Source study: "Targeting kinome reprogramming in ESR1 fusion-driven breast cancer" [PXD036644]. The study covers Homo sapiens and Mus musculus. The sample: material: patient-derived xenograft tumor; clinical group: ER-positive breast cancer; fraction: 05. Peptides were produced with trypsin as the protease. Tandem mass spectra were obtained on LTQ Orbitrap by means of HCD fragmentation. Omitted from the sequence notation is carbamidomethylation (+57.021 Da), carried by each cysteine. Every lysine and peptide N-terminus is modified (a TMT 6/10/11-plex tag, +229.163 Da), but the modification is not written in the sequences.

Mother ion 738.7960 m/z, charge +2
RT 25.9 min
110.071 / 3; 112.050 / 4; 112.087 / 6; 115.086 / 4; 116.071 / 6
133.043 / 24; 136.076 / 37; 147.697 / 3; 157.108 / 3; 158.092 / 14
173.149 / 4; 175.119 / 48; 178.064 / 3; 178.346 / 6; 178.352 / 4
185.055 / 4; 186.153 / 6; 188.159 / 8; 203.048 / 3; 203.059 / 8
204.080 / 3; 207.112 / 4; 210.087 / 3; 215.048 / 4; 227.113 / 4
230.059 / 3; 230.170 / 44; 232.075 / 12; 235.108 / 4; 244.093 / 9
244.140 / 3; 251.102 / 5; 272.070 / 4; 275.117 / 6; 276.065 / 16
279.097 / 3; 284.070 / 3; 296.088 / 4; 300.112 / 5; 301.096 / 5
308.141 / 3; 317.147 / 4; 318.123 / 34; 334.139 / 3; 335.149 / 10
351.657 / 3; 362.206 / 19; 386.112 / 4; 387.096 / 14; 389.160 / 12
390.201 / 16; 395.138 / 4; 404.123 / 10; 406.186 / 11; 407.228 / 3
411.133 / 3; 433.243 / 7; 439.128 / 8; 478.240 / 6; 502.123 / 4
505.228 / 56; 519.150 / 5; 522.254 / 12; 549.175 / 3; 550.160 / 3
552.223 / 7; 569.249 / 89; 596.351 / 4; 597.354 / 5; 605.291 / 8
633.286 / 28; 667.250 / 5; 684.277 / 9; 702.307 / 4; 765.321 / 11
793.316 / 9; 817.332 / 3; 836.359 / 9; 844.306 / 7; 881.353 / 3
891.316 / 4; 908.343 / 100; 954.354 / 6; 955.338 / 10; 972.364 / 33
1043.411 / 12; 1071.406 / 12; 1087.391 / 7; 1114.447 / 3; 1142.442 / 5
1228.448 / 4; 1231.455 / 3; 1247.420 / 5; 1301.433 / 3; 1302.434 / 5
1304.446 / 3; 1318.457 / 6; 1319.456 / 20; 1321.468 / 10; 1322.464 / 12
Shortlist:
  CDQCDYACR | very strong, 99%
Elemental formula: C54[13C]4H90N17[15N]O21S3
Calculated monoisotopic mass: 1475.5795 Da
Precursor mass error: -1.4 ppm
Matched intensity: 74%
Bond coverage: 8 of 8
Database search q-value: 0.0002
Order not shown by the fragments: none
Peak annotations:
Imm-R-NH3: 112.087
Imm-C(cam): 133.043
Imm-Y: 136.076
y1-H2O: 157.108
y1-NH3: 158.092
y1: 175.119
int AC-CO: 204.080
int YA-CO: 207.112
cleaved tag: 230.170
int AC: 232.075
int YA: 235.108
int DQ: 244.093
int DY-CO: 251.102
int CD: 276.065
int DY: 279.097
y2-NH3: 318.123
y2: 335.149
a1: 362.206
y3-NH3: 389.160
b1: 390.201
int YAC: 395.138
int DQC: 404.123
y3: 406.186
int CDY: 439.128
b2: 505.228
int DQCD: 519.150
y4-NH3: 552.223
y4: 569.249
a3: 605.291
b3: 633.286
y5-NH3: 667.250
y5: 684.277
a4: 765.321
b4: 793.316
y6: 844.306
b5-NH3: 891.316
b5: 908.343
y7-H2O: 954.354
y7-NH3: 955.338
y7: 972.364
a6: 1043.411
b6: 1071.406
y8: 1087.391
a7: 1114.447
b7: 1142.442